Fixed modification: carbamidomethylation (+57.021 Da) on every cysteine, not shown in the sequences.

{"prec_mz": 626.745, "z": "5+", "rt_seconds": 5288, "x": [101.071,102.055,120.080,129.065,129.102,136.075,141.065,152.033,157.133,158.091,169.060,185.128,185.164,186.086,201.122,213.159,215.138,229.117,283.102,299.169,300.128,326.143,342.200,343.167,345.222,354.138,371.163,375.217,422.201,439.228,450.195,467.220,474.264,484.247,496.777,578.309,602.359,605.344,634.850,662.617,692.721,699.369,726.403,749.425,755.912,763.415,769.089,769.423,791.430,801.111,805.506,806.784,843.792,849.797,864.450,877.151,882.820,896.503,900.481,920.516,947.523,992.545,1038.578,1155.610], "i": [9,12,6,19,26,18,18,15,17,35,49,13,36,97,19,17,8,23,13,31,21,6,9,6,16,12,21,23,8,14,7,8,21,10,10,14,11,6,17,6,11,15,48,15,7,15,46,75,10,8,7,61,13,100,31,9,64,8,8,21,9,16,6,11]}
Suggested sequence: GQNALVELQTQRPIALELYKDFKELGR [almost certain, 99%]
Mods: none
Molecular formula: C140H229N39O42
Matched intensity: 84%
Bonds covered: 21 of 26
Observed mass: 3128.689 Da
Order not fixed by the main ion series: G1-Q2, Q11-R12, P13-I14, L25-R27
Matched peaks: {"101.07": "imm Q", "102.06": "imm E", "120.08": "imm F", "136.08": "imm Y", "157.13": "int AL-CO", "158.09": "a2", "169.06": "b2-NH3", "185.13": "int AL", "185.16": "int LV-CO", "186.09": "b2", "201.12": "int VE-CO", "213.16": "int LV", "229.12": "int VE", "283.10": "b3-NH3", "299.17": "int NAL", "300.13": "b3", "342.20": "int LVE", "345.22": "y3", "354.14": "b4-NH3", "371.16": "b4", "375.22": "y6²⁺", "467.22": "b5-NH3", "474.26": "y4", "484.25": "b5", "496.78": "y8²⁺", "578.31": "y9²⁺", "602.36": "y5", "634.85": "y10²⁺", "692.72": "y17³⁺", "699.37": "y11²⁺", "726.40": "y18³⁺", "749.43": "y6", "755.91": "y12²⁺", "769.09": "y19³⁺", "769.42": "y19³⁺ iso1", "791.43": "y13²⁺", "806.78": "y20³⁺", "849.80": "y21³⁺", "864.45": "y7", "882.82": "y22³⁺", "896.50": "y15²⁺", "920.52": "y23³⁺", "992.55": "y8", "1038.58": "y17²⁺", "1155.61": "y9"}

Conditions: The sample was obtained from Homo sapiens. Sample details: extract: whole proteome; method: triplex SILAC (light/medium/heavy), basic reversed-phase fractionation, Q Exactive; silac mix: light lenalidomide 1 uM, medium lenalidomide 10 uM, heavy DMSO; fraction: 23. Proteolysis was carried out with trypsin. Fragmentation method: HCD.